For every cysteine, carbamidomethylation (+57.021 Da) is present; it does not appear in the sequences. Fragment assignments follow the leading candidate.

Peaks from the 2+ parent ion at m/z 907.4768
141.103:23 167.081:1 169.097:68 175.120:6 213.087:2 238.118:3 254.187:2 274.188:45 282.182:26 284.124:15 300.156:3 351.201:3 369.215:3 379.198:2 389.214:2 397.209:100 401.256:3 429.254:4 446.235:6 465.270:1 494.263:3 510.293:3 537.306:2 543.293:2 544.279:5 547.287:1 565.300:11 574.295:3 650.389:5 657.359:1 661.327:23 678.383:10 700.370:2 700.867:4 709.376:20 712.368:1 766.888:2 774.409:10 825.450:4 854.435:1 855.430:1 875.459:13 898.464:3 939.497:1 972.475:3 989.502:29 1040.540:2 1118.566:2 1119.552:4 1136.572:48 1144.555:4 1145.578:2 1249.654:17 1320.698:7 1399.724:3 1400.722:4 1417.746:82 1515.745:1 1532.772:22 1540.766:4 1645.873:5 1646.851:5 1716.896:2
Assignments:
| m/z | ion |
|---|---|
| 175.120 | y1 |
| 274.188 | y2 |
| 389.214 | y3 |
| 446.235 | y4 |
| 574.295 | y5 |
| 661.327 | y6 |
| 774.409 | y7 |
| 875.459 | y8 |
| 989.502 | y9 |
| 1136.572 | y10 |
| 1249.654 | y11 |
| 1320.698 | y12 |
| 1417.746 | y13 |
| 709.376 | y13++ |
| 1532.772 | y14 |
| 766.888 | y14++ |
| 1716.896 | y16 |
| 169.097 | b2 |
| 282.182 | b3 |
| 397.209 | b4 |
| 494.263 | b5 |
| 565.300 | b6 |
| 678.383 | b7 |
| 825.450 | b8 |
| 939.497 | b9 |
| 1040.540 | b10 |
| 1540.766 | b15 |
| 972.475 | y9-NH3 |
| 1118.566 | y10-H2O |
| 1119.552 | y10-NH3 |
| 1399.724 | y13-H2O |
| 1400.722 | y13-NH3 |
| 700.370 | y13-H2O++ |
| 700.867 | y13-NH3++ |
| 1515.745 | y14-NH3 |
| 379.198 | b4-H2O |
| 547.287 | b6-H2O |
| 141.103 | a2 |
| 254.187 | a3 |
| 369.215 | a4 |
| 537.306 | a6 |
| 650.389 | a7 |
| 898.464 | parent-H2O++ |
| 213.087 | internal DP |
| 284.124 | internal DPA |
| 300.156 | internal AID |
| 543.293 | internal PALFN |
Suggested sequence: PAIDPALFNTISQGDVR
Chance of being right: 0.99
PTMs: none
Explained intensity: 94%
Protein's organism: Homo sapiens
Precursor neutral mass: 1812.939 Da
Residues whose order the peaks leave open: none

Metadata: The sample was taken from Homo sapiens. Fragmentation was carried out by HCD.